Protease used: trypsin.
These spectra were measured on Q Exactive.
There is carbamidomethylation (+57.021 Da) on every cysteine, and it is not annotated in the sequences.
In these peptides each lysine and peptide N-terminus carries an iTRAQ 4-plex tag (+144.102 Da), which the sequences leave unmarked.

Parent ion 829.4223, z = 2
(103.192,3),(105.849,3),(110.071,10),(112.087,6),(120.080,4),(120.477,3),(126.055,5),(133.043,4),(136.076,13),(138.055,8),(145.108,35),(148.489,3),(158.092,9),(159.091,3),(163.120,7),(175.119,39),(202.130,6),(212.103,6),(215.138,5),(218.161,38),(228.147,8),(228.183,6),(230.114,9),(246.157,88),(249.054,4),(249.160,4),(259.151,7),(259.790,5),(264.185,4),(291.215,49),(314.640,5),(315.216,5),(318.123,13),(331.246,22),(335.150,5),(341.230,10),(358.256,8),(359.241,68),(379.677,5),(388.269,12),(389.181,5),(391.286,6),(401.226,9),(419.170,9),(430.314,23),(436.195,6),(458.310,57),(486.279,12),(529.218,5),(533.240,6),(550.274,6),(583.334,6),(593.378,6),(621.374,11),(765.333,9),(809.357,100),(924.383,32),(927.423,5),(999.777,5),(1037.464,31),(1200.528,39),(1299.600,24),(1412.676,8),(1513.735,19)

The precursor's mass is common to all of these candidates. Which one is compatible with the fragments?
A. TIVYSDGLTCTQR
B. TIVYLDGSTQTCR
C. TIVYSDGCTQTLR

TIVYLDGSTQTCR, option B. Matched b and y fragment ions: 9 for A, 13 for B and 9 for C.

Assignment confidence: secure, 99%
Peak assignments: {"imm. R-NH3": 112.087, "imm. C(cam)": 133.043, "imm. Y": 136.076, "cleaved tag": 145.108, "y1-NH3": 158.092, "y1": 175.119, "int(TQ-H2O)": 212.103, "a1": 218.161, "int(TQ)": 230.114, "b1": 246.157, "y2-NH3": 318.123, "a2": 331.246, "y2": 335.150, "b2-H2O": 341.230, "b2": 359.241, "y3-NH3": 419.170, "a3": 430.314, "y3": 436.195, "b3": 458.310, "a4": 593.378, "b4": 621.374, "y7": 809.357, "y8": 924.383, "y9": 1037.464, "y10": 1200.528, "y11": 1299.600, "y12": 1412.676}